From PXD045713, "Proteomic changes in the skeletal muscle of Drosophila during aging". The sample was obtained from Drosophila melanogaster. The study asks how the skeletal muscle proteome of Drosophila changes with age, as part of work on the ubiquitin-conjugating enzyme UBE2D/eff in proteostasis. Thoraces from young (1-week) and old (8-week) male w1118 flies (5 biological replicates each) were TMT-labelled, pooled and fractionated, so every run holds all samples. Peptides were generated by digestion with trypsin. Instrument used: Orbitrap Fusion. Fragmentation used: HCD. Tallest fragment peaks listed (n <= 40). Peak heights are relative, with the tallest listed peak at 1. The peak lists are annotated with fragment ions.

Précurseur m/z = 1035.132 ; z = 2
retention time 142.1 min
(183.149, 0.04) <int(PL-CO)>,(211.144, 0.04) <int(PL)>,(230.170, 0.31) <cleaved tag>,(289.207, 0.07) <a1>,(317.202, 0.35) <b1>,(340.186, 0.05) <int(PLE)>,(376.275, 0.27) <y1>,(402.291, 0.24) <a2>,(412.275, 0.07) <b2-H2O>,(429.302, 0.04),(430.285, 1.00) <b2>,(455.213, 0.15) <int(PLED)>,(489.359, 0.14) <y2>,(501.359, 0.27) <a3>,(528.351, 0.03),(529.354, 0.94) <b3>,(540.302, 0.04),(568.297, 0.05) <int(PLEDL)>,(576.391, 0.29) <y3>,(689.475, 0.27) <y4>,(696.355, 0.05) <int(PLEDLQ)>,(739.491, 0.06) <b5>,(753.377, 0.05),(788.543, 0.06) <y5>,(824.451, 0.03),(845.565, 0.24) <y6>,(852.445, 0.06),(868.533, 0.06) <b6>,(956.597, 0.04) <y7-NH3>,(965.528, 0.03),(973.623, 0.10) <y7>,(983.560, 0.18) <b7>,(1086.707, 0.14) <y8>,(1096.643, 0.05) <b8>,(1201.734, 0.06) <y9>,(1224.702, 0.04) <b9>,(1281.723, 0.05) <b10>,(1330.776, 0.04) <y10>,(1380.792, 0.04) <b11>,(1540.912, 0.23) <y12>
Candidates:
* [TMT6plex]-SLVPLEDLQGVLSLK[TMT6plex] 0.99
Modifications: a TMT 6/10/11-plex tag on the N-terminus and a TMT 6/10/11-plex tag on K15 | Bonds covered: 13 of 14 | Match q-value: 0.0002 | Species: Drosophila melanogaster | Precursor neutral mass: 2068.249 Da | Order not shown by the fragments: P4-L5